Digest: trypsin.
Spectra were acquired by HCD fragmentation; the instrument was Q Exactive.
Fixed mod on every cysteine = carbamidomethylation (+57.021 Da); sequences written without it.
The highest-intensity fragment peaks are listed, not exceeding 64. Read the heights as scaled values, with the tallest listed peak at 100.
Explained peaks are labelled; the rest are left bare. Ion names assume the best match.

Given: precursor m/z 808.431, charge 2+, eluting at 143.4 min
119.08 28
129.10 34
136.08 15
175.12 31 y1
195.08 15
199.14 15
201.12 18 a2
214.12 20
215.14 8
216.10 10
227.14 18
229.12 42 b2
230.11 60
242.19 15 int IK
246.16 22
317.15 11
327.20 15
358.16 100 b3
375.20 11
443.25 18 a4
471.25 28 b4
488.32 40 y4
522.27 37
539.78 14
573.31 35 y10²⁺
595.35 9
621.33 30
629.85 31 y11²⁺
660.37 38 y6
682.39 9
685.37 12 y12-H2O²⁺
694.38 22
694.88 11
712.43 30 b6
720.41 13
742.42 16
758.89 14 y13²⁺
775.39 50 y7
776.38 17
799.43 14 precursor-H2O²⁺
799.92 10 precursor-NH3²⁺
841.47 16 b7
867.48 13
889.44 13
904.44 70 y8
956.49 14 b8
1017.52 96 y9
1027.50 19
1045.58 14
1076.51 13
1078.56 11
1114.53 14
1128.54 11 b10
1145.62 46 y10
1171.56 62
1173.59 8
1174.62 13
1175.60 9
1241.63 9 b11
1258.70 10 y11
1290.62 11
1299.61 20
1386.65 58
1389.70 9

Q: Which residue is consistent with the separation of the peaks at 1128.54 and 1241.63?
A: gap=113.09; residue=leucine or isoleucine (L/I); residue mass=113.08

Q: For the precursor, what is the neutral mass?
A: The calculation (m/z − 1.00728) × 2 returns 1614.847 Da.

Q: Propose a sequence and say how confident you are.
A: VEEIKLEN[Deamidated]GDISLR
Confidence in the match: secure
Other contenders: none found

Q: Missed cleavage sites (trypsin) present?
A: 1 missed, following K5.

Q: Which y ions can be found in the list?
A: y1, y4, y6, y7, y8, y9, y10, y11 and y13.